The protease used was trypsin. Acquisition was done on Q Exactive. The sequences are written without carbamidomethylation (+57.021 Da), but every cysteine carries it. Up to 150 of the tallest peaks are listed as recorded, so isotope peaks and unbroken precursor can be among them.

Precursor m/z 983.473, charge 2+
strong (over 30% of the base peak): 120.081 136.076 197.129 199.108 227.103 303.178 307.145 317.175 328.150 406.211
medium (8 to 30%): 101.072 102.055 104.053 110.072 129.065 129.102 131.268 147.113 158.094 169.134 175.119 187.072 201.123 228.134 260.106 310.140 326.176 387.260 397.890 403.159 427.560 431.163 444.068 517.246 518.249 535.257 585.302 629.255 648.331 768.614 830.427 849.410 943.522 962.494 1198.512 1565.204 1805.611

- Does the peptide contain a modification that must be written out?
  No, nothing to report.

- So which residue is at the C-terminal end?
  K = lysine.

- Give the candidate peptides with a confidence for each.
  VPETWDEFISNLEVCK, probability 0.99

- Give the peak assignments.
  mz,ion
102.055,immonium E
120.081,immonium F
129.102,y1-H2O
147.113,y1
169.134,a2
197.129,b2
307.145,y2
310.140,int(PET-H2O)
326.176,b3
328.150,int(PET)
403.159,int(TWD)
406.211,y3
517.246,y4-H2O
518.249,y4-H2O M+1
535.257,y4
629.255,int(PETWD)
648.331,y5
849.410,y7
962.494,y8

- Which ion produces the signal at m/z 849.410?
  Peak m/z 849.410 -> y7: the last 7 residues (SNLEVCK), charge 1+.

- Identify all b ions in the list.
  b2 and b3.

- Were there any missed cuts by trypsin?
  No.

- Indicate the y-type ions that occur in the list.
  y1, y2, y3, y4, y5, y7 and y8.